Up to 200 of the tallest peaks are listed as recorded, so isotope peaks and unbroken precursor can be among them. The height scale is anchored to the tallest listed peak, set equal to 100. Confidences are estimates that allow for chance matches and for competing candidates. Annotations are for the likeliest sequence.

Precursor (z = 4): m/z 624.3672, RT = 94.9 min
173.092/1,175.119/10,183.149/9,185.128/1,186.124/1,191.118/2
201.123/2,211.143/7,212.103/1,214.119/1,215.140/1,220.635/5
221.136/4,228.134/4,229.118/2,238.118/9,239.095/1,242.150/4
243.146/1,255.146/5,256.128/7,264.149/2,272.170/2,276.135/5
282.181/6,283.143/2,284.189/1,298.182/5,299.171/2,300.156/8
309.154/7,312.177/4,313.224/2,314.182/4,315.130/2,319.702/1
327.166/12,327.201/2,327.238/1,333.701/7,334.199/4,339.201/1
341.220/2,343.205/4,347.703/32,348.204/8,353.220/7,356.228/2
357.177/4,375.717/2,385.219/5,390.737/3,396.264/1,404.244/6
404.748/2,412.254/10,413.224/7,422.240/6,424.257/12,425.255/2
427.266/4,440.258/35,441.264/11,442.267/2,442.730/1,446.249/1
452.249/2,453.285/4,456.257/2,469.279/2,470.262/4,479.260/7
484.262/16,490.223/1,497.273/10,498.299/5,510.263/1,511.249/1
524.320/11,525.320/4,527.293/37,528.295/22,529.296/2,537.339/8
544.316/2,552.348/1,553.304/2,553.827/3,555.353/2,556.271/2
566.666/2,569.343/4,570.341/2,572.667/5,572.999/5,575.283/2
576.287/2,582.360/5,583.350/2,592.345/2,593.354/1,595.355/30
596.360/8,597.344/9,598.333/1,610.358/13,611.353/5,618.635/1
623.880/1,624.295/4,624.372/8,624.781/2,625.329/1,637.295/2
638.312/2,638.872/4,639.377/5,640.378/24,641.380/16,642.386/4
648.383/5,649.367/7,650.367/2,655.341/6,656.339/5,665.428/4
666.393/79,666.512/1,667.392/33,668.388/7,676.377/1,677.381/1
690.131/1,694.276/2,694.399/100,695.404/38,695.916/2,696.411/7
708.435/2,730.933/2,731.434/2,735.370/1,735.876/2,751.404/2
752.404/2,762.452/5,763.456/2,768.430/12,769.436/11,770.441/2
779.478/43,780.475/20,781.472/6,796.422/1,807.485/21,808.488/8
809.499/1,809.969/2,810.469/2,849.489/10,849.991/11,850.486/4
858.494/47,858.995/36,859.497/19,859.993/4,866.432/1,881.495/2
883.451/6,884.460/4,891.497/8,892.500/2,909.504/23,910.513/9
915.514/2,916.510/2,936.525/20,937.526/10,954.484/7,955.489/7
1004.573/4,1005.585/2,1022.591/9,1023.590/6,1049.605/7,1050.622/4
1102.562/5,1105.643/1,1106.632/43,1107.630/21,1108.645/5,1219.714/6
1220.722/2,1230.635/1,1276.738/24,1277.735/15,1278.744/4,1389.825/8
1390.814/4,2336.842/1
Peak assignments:
* 173.092 = internal TA
* 175.119 = y1
* 183.149 = internal PI-CO
* 185.128 = internal IA
* 186.124 = internal GK
* 211.143 = internal PI
* 214.119 = internal AAA
* 228.134 = internal GIG
* 238.118 = internal PGT-H2O
* 242.150 = internal ALG
* 243.146 = b3
* 256.128 = internal PGT
* 282.181 = internal PIA
* 298.182 = b7++
* 300.156 = internal GLE
* 312.177 = y2
* 327.166 = internal PGTA
* 327.201 = internal IAAA
* 333.701 = b8++
* 339.201 = internal ALPG
* 341.220 = internal LGIG
* 347.703 = y6++
* 348.204 = y6++ iso1
* 353.220 = internal PIAA
* 404.244 = y7++
* 404.748 = y7++ iso1
* 413.224 = y3
* 424.257 = internal PIAAA
* 453.285 = b5
* 484.262 = y4
* 497.273 = internal PGTALG
* 524.320 = b6
* 525.320 = b6 iso1
* 537.339 = internal PIAAAL
* 544.316 = b13-H2O++
* 572.667 = y17+++
* 572.999 = y17+++ iso1
* 595.355 = b7
* 596.360 = b7 iso1
* 597.344 = y5
* 610.358 = y11++
* 638.872 = y12++
* 639.377 = y12++ iso1
* 648.383 = b8-H2O
* 649.367 = b8-NH3
* 650.367 = b8-NH3 iso1
* 666.393 = b8
* 667.392 = b8 iso1
* 694.399 = y6
* 695.404 = y6 iso1
* 696.411 = y6 iso2
* 730.933 = y14++
* 731.434 = y14++ iso1
* 762.452 = b9-NH3
* 763.456 = b9-NH3 iso1
* 779.478 = b9
* 780.475 = b9 iso1
* 781.472 = b9 iso2
* 807.485 = y7
* 808.488 = y7 iso1
* 809.969 = y16++
* 810.469 = y16++ iso1
* 849.489 = y17-H2O++
* 849.991 = y17-H2O++ iso1
* 850.486 = y17-H2O++ iso2
* 858.494 = y17++
* 858.995 = y17++ iso1
* 859.497 = y17++ iso2
* 859.993 = y17++ iso3
* 936.525 = y8
* 937.526 = y8 iso1
* 1049.605 = y9
* 1105.643 = b13
* 1106.632 = y10
* 1107.630 = y10 iso1
* 1219.714 = y11
* 1220.722 = y11 iso1
* 1276.738 = y12
* 1277.735 = y12 iso1
* 1278.744 = y12 iso2
* 1389.825 = y13
Rank 1: GGKPIAAALPGTALGIGLELPLATHR
Assignment confidence: 70%
Close rivals: GGKPIAAALPGTALGIGLEIPLATHR 30%
The sequence fits with Ile and with Leu.

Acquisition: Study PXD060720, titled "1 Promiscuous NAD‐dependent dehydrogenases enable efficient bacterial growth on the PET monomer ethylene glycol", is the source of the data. The material is from Paracoccus denitrificans SD1. The study asks which enzymes let Paracoccus denitrificans grow on the PET monomer ethylene glycol. Label-free whole-cell proteomics compared cells grown on ethylene glycol with cells grown on glyoxylate, and also profiled laboratory-evolved strains grown on ethylene glycol. Conditions of this sample: material: cells. Protease: trypsin. Spectra were acquired by HCD fragmentation; the instrument was Orbitrap Exploris 480.